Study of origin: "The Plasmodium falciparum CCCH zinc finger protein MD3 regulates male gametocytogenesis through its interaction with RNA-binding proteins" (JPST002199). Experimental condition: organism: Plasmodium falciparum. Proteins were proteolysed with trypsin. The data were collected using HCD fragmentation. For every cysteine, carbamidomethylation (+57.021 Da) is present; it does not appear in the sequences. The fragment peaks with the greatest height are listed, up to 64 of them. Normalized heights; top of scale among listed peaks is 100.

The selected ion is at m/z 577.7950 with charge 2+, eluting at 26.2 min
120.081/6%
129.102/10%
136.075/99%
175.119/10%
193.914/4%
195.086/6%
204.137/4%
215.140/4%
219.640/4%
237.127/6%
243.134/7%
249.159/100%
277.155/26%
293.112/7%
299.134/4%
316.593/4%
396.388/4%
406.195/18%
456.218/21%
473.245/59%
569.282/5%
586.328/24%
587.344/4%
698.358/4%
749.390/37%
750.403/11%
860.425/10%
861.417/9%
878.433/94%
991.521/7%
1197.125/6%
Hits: {"YIEYIPNSR": "98%"}
Mods: none
Elemental formula: C53H79N13O16
Mass error: -1.1 ppm
Bond coverage: 6 of 8
Stretches of unproven order: P6-S8
Fragment matches:
imm(Y)	136.075
y1	175.119
IE-CO internal	215.140
y4++	237.127
IE internal	243.134
a2	249.159
b2	277.155
EY internal	293.112
PNS internal	299.134
b3	406.195
y4-NH3	456.218
y4	473.245
p-NH3++	569.282
y5	586.328
y6	749.390
y7-H2O	860.425
y7	878.433
y8	991.521